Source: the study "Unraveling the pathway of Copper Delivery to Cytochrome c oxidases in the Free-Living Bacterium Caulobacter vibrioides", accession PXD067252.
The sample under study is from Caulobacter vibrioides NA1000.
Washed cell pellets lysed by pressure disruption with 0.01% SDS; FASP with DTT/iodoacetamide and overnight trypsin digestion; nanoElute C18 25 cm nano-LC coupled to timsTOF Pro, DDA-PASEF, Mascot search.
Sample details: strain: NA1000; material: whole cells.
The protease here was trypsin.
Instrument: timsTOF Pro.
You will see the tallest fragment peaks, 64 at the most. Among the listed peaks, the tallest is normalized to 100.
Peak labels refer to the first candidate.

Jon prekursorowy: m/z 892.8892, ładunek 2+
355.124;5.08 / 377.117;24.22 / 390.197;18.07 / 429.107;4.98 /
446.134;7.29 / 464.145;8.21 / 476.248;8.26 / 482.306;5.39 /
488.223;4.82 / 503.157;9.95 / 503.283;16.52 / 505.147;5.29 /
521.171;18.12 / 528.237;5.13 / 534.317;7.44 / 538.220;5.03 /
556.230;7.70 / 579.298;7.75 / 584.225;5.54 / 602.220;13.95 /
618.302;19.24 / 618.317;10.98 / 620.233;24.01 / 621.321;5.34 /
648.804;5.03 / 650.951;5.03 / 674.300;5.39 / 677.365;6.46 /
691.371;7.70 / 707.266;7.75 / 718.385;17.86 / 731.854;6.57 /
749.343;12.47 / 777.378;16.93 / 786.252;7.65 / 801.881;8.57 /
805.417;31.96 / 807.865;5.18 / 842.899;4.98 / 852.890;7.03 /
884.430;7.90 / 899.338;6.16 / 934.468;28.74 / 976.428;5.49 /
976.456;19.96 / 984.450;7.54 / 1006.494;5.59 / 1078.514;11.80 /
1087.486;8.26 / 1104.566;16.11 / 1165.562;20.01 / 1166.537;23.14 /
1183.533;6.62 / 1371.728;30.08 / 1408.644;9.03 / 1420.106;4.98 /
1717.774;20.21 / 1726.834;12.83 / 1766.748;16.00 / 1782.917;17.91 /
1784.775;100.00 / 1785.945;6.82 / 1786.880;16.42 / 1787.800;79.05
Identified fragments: 390.197 is y3, 503.283 is y4, 618.302 is y5, 749.343 is y6, 1078.514 is y9, 1165.562 is y10, 1408.644 is y13, 377.117 is b4, 464.145 is b5, 521.171 is b6, 620.233 is b7, 707.266 is b8, 446.134 is b5-18, 503.157 is b6-18, 602.220 is b7-18, 1784.775 is parent
Proposed sequence: DGGM(ox)SGVSTDLMDLDQK (confident)
Mods: oxidation on M4
Formula: C70H117N19O31S2
Monoisotopic mass: 1783.7604 Da
Precursor mass error: +1.9 ppm
Intensity explained: 36%
From protein: Replicative DNA helicase (CCNA_01737, A0A0H3C7A8)
Position in protein: 198-214
Observed mass: 1783.764 Da
Residues whose order the peaks leave open: D1-M4, T9-L11, D15-K17